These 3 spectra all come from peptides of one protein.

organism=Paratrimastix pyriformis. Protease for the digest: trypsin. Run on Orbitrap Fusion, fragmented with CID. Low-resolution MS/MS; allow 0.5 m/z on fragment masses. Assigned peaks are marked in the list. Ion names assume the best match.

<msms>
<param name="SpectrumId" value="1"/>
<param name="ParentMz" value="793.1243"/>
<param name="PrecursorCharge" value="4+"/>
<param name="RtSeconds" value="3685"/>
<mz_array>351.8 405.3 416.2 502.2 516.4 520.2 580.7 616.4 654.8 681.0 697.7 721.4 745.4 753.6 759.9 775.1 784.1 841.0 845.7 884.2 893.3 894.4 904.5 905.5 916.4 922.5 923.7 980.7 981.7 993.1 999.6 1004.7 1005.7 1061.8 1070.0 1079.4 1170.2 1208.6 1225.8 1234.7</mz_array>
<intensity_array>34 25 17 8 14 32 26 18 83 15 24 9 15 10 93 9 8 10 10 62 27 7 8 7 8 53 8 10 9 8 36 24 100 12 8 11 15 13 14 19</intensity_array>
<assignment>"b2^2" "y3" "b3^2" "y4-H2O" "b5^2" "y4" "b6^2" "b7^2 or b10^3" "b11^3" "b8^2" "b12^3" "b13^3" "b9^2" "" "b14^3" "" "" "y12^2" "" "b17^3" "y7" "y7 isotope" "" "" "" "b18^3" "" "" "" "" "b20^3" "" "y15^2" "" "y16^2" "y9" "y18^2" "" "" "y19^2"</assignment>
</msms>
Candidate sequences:
  [TMT6plex]-K[TMT6plex]DEAEEAEEK[TMT6plex]DEADEEDDTER (prob. 0.99)

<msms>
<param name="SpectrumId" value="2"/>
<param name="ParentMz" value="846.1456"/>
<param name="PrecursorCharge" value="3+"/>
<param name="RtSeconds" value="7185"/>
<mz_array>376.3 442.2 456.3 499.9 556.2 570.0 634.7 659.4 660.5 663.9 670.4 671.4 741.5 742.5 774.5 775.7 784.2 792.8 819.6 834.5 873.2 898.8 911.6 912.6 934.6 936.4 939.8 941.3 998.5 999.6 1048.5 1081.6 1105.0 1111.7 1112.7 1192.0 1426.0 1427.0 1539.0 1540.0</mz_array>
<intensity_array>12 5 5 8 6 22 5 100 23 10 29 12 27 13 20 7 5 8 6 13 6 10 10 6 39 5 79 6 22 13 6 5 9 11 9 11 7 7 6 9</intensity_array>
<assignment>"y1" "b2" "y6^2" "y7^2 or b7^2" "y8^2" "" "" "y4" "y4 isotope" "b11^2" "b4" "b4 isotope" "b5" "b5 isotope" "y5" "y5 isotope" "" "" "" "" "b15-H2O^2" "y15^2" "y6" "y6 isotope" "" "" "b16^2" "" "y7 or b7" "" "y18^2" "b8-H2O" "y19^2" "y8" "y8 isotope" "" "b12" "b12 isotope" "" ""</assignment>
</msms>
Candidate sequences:
  [TMT6plex]-VLLDAPC[Carbamidomethyl]TGLGVISHDPSVK[TMT6plex] (prob. 0.99)

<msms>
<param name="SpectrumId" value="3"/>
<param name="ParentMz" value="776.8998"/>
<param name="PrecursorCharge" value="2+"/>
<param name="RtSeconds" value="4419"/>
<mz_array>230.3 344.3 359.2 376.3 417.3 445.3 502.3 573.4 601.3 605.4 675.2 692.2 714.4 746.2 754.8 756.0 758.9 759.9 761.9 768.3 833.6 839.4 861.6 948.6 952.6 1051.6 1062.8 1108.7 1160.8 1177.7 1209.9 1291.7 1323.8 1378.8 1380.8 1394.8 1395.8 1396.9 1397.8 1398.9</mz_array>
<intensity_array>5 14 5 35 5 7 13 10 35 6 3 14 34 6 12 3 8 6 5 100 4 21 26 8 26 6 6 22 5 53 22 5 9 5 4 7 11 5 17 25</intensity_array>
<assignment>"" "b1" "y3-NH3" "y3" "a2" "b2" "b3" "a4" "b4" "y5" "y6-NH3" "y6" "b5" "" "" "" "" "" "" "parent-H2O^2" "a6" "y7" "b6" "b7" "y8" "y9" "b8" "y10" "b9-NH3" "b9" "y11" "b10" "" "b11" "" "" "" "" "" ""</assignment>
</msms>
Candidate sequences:
  [TMT6plex]-NTGVLFSNDNSR (prob. 0.99)

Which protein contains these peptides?
Nucleolar protein 1 (PAPYR_1303, A0ABQ8UXL4).

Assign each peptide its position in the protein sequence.
NTGVLFSNDNSR (285-296), VLLDAPCTGLGVISHDPSVK (334-353), KDEAEEAEEKDEADEEDDTER (628-648).

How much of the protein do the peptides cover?
Out of 895 residues, 53; that is 6%.